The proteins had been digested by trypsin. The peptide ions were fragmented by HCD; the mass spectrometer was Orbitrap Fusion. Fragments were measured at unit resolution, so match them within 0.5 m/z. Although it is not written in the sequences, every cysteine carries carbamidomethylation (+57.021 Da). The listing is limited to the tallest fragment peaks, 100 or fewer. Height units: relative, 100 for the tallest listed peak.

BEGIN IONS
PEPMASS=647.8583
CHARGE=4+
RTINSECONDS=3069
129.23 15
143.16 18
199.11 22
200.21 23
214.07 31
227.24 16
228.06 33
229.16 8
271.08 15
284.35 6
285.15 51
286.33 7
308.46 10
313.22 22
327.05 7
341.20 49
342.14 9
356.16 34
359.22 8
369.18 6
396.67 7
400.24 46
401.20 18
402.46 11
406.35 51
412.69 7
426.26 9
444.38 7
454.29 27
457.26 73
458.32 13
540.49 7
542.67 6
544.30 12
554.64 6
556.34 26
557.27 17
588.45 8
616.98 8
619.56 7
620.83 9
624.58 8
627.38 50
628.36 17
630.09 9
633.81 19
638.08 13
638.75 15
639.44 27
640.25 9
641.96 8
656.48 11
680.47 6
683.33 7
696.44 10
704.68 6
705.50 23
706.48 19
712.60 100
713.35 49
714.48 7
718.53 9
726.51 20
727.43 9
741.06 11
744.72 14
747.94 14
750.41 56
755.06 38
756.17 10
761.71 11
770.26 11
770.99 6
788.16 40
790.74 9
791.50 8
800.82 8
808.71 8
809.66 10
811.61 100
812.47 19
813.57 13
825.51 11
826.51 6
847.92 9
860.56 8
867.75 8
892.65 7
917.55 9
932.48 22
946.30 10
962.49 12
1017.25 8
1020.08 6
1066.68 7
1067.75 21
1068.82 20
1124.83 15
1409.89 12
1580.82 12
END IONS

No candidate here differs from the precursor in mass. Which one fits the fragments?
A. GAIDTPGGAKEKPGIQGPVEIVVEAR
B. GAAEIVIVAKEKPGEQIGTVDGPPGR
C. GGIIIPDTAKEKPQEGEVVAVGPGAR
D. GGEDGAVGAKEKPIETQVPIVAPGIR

C. For the b and y ions, the match counts are 10 for A, 9 for B, 25 for C and 9 for D.

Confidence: 99%
What each peak is:
  400.24 y4
  457.26 y5 +G
  556.34 y6 +V
  627.38 y7 +A
  726.51 y8 +V
  825.51 y9 +V
  683.33 y14++
  811.61 y16++ +EK
  962.49 y19++ +TAK
  641.96 y19+++
  712.60 y21+++ +PD
  1124.83 y22++ +I
  750.41 y22+++
  788.16 y23+++ +I
  228.06 b3 +GGI
  341.20 b4 +I
  454.29 b5 +I
  932.48 b18++
  1017.25 b20++ +VA
  1066.68 b21++ +V
  285.15 y3-H2O
  200.21 a3
  313.22 a4
  458.32 y5 isotope
  628.36 y7 isotope
  727.43 y8 isotope
  826.51 y9 isotope